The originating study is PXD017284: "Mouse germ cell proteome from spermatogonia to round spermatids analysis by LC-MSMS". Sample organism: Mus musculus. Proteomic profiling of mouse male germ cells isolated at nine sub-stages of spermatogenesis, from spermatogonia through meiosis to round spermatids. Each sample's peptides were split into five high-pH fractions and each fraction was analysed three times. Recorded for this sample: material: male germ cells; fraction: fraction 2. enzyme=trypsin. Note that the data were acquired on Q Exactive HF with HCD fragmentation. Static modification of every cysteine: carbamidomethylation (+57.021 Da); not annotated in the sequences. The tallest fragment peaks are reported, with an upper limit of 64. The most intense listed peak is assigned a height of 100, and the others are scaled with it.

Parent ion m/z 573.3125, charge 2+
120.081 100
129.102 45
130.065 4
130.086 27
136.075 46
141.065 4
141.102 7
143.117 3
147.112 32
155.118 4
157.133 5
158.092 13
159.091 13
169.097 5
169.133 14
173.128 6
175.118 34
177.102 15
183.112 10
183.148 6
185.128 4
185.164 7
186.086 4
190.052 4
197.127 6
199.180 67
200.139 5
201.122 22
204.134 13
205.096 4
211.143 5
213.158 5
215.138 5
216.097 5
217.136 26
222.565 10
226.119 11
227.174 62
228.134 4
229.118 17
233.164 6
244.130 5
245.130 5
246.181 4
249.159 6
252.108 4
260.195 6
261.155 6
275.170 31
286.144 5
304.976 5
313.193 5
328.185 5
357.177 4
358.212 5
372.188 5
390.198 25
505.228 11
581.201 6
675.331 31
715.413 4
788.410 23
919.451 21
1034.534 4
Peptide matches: {"LLMLGLDN[Deamidated]AGK": "confident"}
Modified residues: deamidation on N8
Precursor error: -5.0 ppm
Share of listed intensity explained: 44%
Bond coverage: 8 of 10
Protein: ADP-ribosylation factor-like protein 2 (Arl2, Q9D0J4)
Residues: 19-29
Taxon: Mus musculus
Neutral mass: 1144.610 Da
Residues whose order the peaks leave open: G5-L6
Fragment annotation: 129.102 is y1-H2O, 130.086 is y1-NH3, 147.112 is y1, 199.180 is a2, 204.134 is y2, 227.174 is b2, 275.170 is y3, 358.212 is b3, 372.188 is y4-H2O, 390.198 is y4, 505.228 is y5, 675.331 is y7, 788.410 is y8, 919.451 is y9